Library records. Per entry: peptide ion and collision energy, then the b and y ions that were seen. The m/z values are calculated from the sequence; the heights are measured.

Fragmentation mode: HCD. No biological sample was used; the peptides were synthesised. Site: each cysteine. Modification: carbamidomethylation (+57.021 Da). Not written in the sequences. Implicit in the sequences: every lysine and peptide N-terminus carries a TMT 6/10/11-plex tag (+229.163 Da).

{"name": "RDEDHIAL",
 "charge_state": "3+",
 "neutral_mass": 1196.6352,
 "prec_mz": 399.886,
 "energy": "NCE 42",
 "peak_list": [[132.102, 10, "y1+"], [203.139, 3, "y2+"], [251.153, 9, "b2++"], [315.674, 18, "b3++"], [373.188, 100, "b4++"], [441.717, 9, "b5++"], [501.298, 1, "b2+"], [630.341, 1, "b3+"], [745.368, 6, "b4+"]]}

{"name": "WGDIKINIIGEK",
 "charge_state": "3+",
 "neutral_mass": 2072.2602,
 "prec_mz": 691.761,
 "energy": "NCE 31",
 "peak_list": [[376.276, 21, "y1+"], [416.250, 14, "b1+"], [505.318, 7, "y2+"], [529.824, 25, "b5++"], [562.340, 52, "y3+"], [586.366, 31, "b6++"], [588.298, 60, "b3+"], [643.387, 57, "b7++"], [675.424, 44, "y4+"], [686.950, 11, "y8++"], [699.929, 64, "b8++"], [701.382, 5, "b4+"], [743.492, 100, "y9++"], [756.471, 51, "b9++"], [784.982, 10, "b10++"], [788.508, 14, "y5+"], [801.006, 5, "y10++"], [829.516, 32, "y11++"], [849.503, 19, "b11++"], [902.551, 22, "y6+"], [1015.635, 10, "y7+"]]}

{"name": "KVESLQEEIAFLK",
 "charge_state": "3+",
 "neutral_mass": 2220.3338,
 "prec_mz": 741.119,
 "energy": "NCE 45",
 "peak_list": [[294.218, 22, "b1++"], [343.752, 14, "b2++"], [376.276, 100, "y1+"], [408.273, 94, "b3++"], [451.789, 87, "b4++"], [489.360, 58, "y2+"], [508.331, 42, "b5++"], [572.361, 74, "b6++"], [587.428, 28, "b1+"], [636.428, 33, "y3+"], [636.882, 48, "b7++"], [686.497, 8, "b2+"], [701.403, 29, "b8++"], [707.465, 35, "y4+"], [757.945, 2, "b9++"], [815.539, 16, "b3+"], [820.549, 7, "y5+"], [902.571, 16, "b4+"], [949.592, 3, "y6+"], [1015.655, 10, "b5+"], [1078.635, 2, "y7+"], [1143.714, 6, "b6+"], [1272.756, 4, "b7+"], [1401.799, 3, "b8+"]]}

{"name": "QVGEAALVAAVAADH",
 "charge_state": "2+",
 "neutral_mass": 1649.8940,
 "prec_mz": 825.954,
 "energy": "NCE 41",
 "peak_list": [[156.077, 92, "y1+"], [271.104, 36, "y2+"], [342.141, 16, "y3+"], [358.229, 34, "b1+"], [413.178, 15, "y4+"], [457.297, 15, "b2+"], [512.246, 4, "y5+"], [514.319, 9, "b3+"], [583.283, 2, "y6+"], [643.361, 32, "b4+"], [654.321, 1, "y7+"], [714.398, 44, "b5+"], [785.435, 100, "b6+"], [898.520, 68, "b7+"], [997.588, 19, "b8+"], [1068.625, 15, "b9+"], [1139.662, 7, "b10+"], [1238.731, 1, "b11+"]]}

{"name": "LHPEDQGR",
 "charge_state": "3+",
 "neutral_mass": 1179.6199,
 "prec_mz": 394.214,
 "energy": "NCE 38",
 "peak_list": [[175.119, 37, "y1+"], [232.140, 8, "y2+"], [343.254, 100, "b1+"], [351.164, 17, "y6++"], [360.199, 60, "y3+"], [475.226, 37, "y4+"], [480.313, 33, "b2+"], [604.269, 52, "y5+"], [701.321, 18, "y6+"]]}

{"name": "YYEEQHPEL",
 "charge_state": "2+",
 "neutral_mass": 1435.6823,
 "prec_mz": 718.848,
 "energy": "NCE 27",
 "peak_list": [[261.145, 3, "y2+"], [358.197, 100, "y3+"], [393.234, 2, "b1+"], [495.256, 8, "y4+"], [540.253, 42, "b6++"], [588.780, 7, "b7++"], [623.315, 5, "y5+"], [653.301, 45, "b8++"], [685.339, 7, "b3+"], [752.357, 3, "y6+"], [814.382, 17, "b4+"], [942.441, 45, "b5+"], [1079.500, 78, "b6+"]]}

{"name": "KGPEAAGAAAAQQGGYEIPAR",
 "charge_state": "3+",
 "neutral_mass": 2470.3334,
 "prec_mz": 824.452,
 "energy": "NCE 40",
 "peak_list": [[175.119, 26, "y1+"], [246.156, 2, "y2+"], [294.218, 3, "b1++"], [322.728, 7, "b2++"], [343.209, 40, "y3+"], [371.255, 2, "b3++"], [435.776, 54, "b4++"], [456.293, 32, "y4+"], [471.295, 34, "b5++"], [506.813, 36, "b6++"], [535.324, 100, "b7++"], [570.843, 99, "b8++"], [585.336, 7, "y5+"], [587.428, 14, "b1+"], [606.361, 76, "b9++"], [641.880, 41, "b10++"], [644.450, 5, "b2+"], [677.398, 13, "b11++"], [741.427, 5, "b12++"], [748.399, 4, "y6+"], [805.420, 9, "y7+"], [862.442, 31, "y8+"], [870.545, 9, "b4+"], [941.582, 7, "b5+"], [990.500, 16, "y9+"], [1012.619, 5, "b6+"], [1069.641, 6, "b7+"], [1118.559, 10, "y10+"], [1140.678, 7, "b8+"], [1189.596, 13, "y11+"], [1211.715, 6, "b9+"], [1260.633, 9, "y12+"], [1282.752, 4, "b10+"], [1331.670, 5, "y13+"], [1353.789, 3, "b11+"], [1402.707, 2, "y14+"], [1459.729, 4, "y15+"], [1530.766, 2, "y16+"], [1601.803, 2, "y17+"]]}

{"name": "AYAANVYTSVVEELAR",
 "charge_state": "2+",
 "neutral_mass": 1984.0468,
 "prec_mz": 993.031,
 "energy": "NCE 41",
 "peak_list": [[175.119, 64, "y1+"], [246.156, 10, "y2+"], [301.207, 100, "b1+"], [359.240, 31, "y3+"], [464.271, 83, "b2+"], [488.283, 31, "y4+"], [535.308, 67, "b3+"], [606.345, 44, "b4+"], [617.325, 10, "y5+"], [716.394, 10, "y6+"], [720.388, 95, "b5+"], [815.462, 6, "y7+"], [819.456, 56, "b6+"], [902.494, 12, "y8+"], [982.520, 16, "b7+"], [1003.542, 10, "y9+"], [1083.567, 6, "b8+"], [1166.605, 20, "y10+"], [1170.599, 5, "b9+"], [1265.674, 9, "y11+"], [1368.736, 1, "b11+"], [1379.717, 10, "y12+"], [1450.754, 13, "y13+"], [1521.791, 10, "y14+"], [1684.854, 8, "y15+"]]}